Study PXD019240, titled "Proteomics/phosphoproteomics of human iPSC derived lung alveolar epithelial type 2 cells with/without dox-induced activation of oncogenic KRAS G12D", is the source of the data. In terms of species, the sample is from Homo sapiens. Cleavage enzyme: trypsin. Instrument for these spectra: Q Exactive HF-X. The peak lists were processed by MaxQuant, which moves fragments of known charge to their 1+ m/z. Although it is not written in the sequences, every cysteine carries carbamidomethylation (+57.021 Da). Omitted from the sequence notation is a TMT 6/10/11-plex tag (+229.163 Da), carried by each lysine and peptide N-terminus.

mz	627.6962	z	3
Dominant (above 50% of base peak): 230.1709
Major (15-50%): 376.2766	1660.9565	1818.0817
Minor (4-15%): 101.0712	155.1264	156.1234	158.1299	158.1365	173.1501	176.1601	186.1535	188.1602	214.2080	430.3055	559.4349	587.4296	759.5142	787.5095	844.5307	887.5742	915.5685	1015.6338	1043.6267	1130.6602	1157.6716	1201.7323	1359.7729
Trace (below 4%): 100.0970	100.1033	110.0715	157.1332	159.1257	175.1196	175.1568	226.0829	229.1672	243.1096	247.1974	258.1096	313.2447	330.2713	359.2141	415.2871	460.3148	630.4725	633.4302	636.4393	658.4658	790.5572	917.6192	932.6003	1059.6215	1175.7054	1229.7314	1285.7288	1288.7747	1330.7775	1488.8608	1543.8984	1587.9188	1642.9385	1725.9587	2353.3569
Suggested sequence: EQSKQAVEM[+15.9949]K
Confidence in the match: very likely
Lower-ranked matches: none
Molecular formula: C72[13C]12H144N17[15N]3O25S
Error: +1.2 ppm
Bond coverage: 5 of 9
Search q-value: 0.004
Organism: Homo sapiens
Measured neutral mass: 1880.067 Da
Residues the ladder does not order: Q2-Q5, E8-M9
Peak assignments:
ion	m/z
y1	376.2766
b1	359.2141
b5	1059.6215
b6	1130.6602
b7	1229.7314
a7	1201.7323
imm Q	101.0712
intact tag	230.1709